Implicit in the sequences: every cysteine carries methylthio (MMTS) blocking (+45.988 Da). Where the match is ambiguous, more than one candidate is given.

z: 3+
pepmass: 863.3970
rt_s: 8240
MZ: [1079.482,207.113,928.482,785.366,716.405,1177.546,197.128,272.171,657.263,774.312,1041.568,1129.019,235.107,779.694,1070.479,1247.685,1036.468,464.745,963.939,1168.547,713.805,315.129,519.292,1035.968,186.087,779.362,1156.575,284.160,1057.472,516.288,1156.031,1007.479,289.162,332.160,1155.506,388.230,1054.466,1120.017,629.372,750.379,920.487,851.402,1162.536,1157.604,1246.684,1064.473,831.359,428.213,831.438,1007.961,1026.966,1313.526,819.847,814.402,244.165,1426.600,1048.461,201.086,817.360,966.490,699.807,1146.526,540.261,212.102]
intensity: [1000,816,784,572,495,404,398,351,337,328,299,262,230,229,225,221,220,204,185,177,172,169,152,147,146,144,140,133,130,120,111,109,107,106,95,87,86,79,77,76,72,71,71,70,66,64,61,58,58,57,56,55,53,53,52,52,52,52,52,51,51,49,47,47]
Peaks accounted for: 197.13: int PV; 207.11: a2; 235.11: b2; 284.16: int PVS; 289.16: y3; 332.16: b3; 388.23: y4; 428.21: int PVSGS; 464.75: y9^2+; 516.29: y5; 629.37: y6; 716.41: y7; 785.37: y22^3+; 814.40: y8-17; 831.44: y8; 928.48: y9; 963.94: y17^2+; 1026.97: y19-18^2+; 1035.97: y19^2+; 1036.47: y19^2+ 13C; 1041.57: y10; 1070.48: y20-18^2+; 1079.48: y20^2+; 1120.02: y21-18^2+; 1129.02: y21^2+; 1168.55: y22-18^2+; 1177.55: y22^2+
Proposed peptides:
1) AYPVSGSPEYLTEDLPDSIQVGGR and a calcium ion in place of two protons (+37.947 Da), position not fixed by the fragments (confidence 0.90)
Protein match: PHD finger protein 3 (PHF3, Q92576); Residues: 1225-1248; Observed mass: 2587.169 Da

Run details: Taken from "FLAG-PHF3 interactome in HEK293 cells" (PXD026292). Sample source (organism): Homo sapiens. Conditions of this sample: strain: HEK293T; material: cells (anti-FLAG immunoprecipitate); time: 48 h after transfection. Digestion: trypsin. Setup: Q Exactive, HCD.